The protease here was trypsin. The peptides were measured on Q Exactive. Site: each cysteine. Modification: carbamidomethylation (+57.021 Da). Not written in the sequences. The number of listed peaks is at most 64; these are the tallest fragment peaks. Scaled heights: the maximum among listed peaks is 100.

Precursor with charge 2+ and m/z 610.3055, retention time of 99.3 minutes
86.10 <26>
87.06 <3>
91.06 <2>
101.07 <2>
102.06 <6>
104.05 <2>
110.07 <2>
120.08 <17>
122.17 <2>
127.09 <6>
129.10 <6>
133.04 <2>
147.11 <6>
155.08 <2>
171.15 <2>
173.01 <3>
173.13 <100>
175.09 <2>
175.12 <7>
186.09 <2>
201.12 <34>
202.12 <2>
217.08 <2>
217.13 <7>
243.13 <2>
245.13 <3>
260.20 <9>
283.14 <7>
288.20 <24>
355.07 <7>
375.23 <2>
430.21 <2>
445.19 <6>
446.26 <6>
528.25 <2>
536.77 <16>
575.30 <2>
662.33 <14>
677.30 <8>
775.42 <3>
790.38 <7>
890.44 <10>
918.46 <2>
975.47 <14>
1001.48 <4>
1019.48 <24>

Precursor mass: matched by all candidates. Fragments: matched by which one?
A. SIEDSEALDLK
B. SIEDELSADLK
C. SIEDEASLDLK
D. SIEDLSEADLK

Best fit: D
Looking at matched b and y ions, we get 8 for A, 9 for B, 8 for C and 11 for D.

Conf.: 99%
Ion assignments: 147.11 y1; 260.20 y2; 375.23 y3; 446.26 y4; 575.30 y5; 662.33 y6; 775.42 y7; 890.44 y8; 1019.48 y9; 201.12 b2; 445.19 b4; 129.10 y1-H2O; 1001.48 y9-H2O; 173.13 a2; 217.08 internal SE; 243.13 internal IE; 86.10 imm L/I; 102.06 imm E
Looks chimeric with: FPGQLNCDLR, 2+, precursor 610.30. Ions: 175.12 y1; 245.13 b2; 288.20 y2; 430.21 b4; 677.30 y5; 790.38 y6; 975.47 y8